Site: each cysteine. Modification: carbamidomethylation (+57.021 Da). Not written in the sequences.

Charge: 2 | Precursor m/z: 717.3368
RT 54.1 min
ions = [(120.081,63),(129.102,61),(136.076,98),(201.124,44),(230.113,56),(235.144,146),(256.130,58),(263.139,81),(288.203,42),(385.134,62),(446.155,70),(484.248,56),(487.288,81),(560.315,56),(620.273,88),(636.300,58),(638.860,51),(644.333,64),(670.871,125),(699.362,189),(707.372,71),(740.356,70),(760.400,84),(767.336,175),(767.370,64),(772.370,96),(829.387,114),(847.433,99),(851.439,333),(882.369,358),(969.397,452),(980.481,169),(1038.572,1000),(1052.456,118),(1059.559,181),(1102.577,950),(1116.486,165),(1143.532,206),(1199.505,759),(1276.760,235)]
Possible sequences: {"KEAM(+31.99)GAFDSFTVV": 0.35}
Annotation:
- b11-H2O, 1199.505
- b9, 969.397
- b8, 882.369
- b7, 767.336
- b10, 1116.486
- b6, 620.273
- imm(F), 120.081

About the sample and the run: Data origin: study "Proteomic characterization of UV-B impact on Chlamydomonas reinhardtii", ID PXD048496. Biological source: Chlamydomonas reinhardtii. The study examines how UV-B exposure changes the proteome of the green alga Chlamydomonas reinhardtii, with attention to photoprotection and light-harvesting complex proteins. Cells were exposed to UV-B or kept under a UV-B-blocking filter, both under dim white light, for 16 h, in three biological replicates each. The sample: material: cells, membrane-enriched pellet; treatment: control (UV-B blocked); time: 16 h; medium: High Salt Medium. Proteins were digested with trypsin. The mass spectrometer was Q Exactive HF.